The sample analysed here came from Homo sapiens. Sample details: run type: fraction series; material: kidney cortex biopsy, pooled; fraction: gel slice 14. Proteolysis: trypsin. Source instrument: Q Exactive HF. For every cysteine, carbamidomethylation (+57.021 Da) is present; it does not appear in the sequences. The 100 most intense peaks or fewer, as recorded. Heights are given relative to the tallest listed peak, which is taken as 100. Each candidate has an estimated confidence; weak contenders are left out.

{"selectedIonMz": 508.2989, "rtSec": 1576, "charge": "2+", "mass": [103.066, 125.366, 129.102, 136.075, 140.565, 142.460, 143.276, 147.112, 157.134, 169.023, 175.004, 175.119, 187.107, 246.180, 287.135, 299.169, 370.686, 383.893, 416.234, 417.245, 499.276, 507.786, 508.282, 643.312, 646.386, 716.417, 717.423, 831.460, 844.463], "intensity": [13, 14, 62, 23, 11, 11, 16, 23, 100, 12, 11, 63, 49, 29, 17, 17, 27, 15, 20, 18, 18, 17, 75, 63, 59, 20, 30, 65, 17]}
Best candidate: ALNATKLER 0.99
Monoisotopic mass: 1014.5822 Da | Explained intensity: 42% | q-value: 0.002 | Taxon: Homo sapiens | Observed mass: 1014.583 Da | Order taken from the database: A1-L2, T5-K6, L7-E8
Ions assigned: a2 157.134 | y7 831.460 | y1 175.119 | y5 646.386 | y6 717.423 | y7^2 416.234 | y3 417.245 | y2-NH3 287.135 | b3 299.169